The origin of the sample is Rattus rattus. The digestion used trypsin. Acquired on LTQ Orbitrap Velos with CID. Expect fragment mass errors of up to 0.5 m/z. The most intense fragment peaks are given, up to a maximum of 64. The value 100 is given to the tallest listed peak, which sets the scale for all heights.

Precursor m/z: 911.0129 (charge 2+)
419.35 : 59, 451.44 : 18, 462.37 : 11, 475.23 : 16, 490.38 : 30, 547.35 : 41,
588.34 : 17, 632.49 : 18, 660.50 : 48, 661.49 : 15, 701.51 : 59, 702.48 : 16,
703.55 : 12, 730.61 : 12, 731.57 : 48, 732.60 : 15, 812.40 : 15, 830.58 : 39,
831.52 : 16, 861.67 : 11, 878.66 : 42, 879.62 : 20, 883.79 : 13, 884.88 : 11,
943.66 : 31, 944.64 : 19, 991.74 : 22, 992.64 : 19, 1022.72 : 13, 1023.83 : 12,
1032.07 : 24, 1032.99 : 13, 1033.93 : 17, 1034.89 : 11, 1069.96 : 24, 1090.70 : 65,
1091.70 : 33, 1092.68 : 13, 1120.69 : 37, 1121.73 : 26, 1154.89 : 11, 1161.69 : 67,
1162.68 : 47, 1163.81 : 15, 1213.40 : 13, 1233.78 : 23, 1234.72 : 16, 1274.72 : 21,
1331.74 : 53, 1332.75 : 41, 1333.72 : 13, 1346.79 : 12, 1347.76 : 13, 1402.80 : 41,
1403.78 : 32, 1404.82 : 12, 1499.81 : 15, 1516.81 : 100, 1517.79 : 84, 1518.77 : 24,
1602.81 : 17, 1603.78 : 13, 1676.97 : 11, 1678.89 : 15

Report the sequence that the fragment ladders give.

Neutral precursor mass: 1820.011 Da, from m/z 911.0129 at charge 2+.

The y-ion series, read from the C-terminus, with a start of 19.018 (water plus a proton):
y(n) 475.23: +456.21 = a gap of unknown composition
y(n) 588.34: +113.11 = L/I
y(n) 701.51: +113.17 = L/I
y(n) 830.58: +129.07 = E
y(n) 943.66: +113.08 = L/I
y(n) 1090.70: +147.04 = F
y(n) 1161.69: +70.99 = A
y(n) 1274.72: +113.03 = L/I
y(n) 1331.74: +57.02 = G
y(n) 1402.80: +71.06 = A
Delta mass, final y ion to intact peptide (MH+): 418.22 = N with the terminal +304.21

b ions read from the N-terminal end; the starting point is a proton (1.007):
b1 419.35: +418.34 = N with the terminal +304.21
b2 490.38: +71.03 = A
b3 547.35: +56.97 = G
b4 660.50: +113.15 = L/I
b5 731.57: +71.07 = A
b6 878.66: +147.09 = F
b7 991.74: +113.08 = L/I
b8 1120.69: +128.95 = E
b9 1233.78: +113.09 = L/I
b10 1346.79: +113.01 = L/I
MH+ minus water minus the last b ion: 456.22 = a gap of unknown composition

Reading, N- to C-terminus: (+304.21)-NAGLAFLELL{456.21} (unresolved stretches are given as masses). Leu and Ile weigh the same, so both are written L.

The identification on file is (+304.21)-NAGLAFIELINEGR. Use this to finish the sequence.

456.21 Da is NEGR, whose residues add up to 456.208.
Calculated mass 1820.010 Da; observed 1820.011 Da.

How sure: high, 99%
Annotation:
- y10, 1161.69
- y9, 1090.70
- b1, 419.35
- y6, 701.51
- y12, 1331.74
- b5, 731.57
- b4, 660.50
- y10 13C, 1162.68
- b6, 878.66
- b3, 547.35
- y12 13C, 1332.75
- y13, 1402.80
- y7, 830.58
- b8, 1120.69
- y9 13C, 1091.70
- y13 13C, 1403.78
- y8, 943.66
- b2, 490.38
- b8 13C, 1121.73
- b9, 1233.78
- b7, 991.74
- y11, 1274.72
- b6 13C, 879.62
- y8 13C, 944.64
- a4, 632.49
- y5, 588.34
- y7 13C, 831.52
- y6 13C, 702.48
- b9 13C, 1234.72
- y4, 475.23
- b4 13C, 661.49
- b5 13C, 732.60
- b10, 1346.79
- b6-NH3, 861.67
- a2, 462.37